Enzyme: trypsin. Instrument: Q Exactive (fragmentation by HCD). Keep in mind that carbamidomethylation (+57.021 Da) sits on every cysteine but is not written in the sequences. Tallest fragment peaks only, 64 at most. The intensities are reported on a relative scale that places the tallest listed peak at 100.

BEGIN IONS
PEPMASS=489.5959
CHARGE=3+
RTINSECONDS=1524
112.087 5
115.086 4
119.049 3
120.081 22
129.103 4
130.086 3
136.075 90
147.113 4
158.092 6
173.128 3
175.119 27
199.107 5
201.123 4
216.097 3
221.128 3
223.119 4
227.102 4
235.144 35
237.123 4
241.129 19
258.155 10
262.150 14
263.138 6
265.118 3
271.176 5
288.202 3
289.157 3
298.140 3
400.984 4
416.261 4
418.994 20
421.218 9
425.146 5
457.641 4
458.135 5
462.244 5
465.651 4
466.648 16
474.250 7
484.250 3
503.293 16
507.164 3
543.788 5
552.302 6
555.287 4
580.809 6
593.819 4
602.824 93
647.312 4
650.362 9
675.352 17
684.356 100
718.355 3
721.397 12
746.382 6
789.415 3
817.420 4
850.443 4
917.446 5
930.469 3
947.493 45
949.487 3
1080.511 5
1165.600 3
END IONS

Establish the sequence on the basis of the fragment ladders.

Neutral precursor mass: 1465.766 Da, from m/z 489.5959 at charge 3+.

y ions, from the C-terminus, starting at water plus a proton (19.018):
y1 175.119: +156.101 = R
y2 288.202: +113.083 = L/I
y3 416.261: +128.059 = Q
y4 503.293: +87.032 = S
y5 650.362: +147.069 = F
y6 721.397: +71.035 = A
y7 850.443: +129.046 = E
y8 947.493: +97.050 = P
Last y -> MH+ (whole peptide): 519.28 = an open gap

Start at 1.007 (a proton) and follow the b series from the N-terminus:
b2 263.138: +262.131 = possibly V + Y
b(n) 746.382: +483.244 = an open gap
b(n) 817.420: +71.038 = A

From b 263.138, y 947.493 and the neutral mass: 257.15 = possibly E + K, or R + T

From these steps alone: (262.131 Da)(257.15 Da)PEAFSQLR. Each L may be isoleucine.

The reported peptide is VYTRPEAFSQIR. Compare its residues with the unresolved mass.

The gap of 262.131 is VY, calculated 262.132.
The gap of 257.15 is TR, calculated 257.149.
Its calculated mass is 1465.768 Da, and the precursor gives 1465.766.

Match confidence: very strong, 99%
Peaks accounted for: 175.119 = y1 +R | 288.202 = y2 +I | 416.261 = y3 +Q | 503.293 = y4 +S | 650.362 = y5 +F | 721.397 = y6 +A | 850.443 = y7 +E | 947.493 = y8 +P | 474.250 = y8++ | 552.302 = y9++ +R | 602.824 = y10++ +T | 684.356 = y11++ +Y | 263.138 = b2 +VY | 746.382 = b6 | 817.420 = b7 +A | 158.092 = y1-NH3 | 271.176 = y2-NH3 | 930.469 = y8-NH3 | 543.788 = y9-NH3++ | 593.819 = y10-H2O++ | 675.352 = y11-H2O++ | 235.144 = a2 | 199.107 = internal PE-CO | 216.097 = internal SQ | 227.102 = internal PE | 237.123 = internal YT-CO | 258.155 = internal TR | 265.118 = internal YT | 298.140 = internal PEA | 421.218 = internal YTR | 484.250 = internal TRPE | 112.087 = R-NH3 immonium | 120.081 = F immonium | 136.075 = Y immonium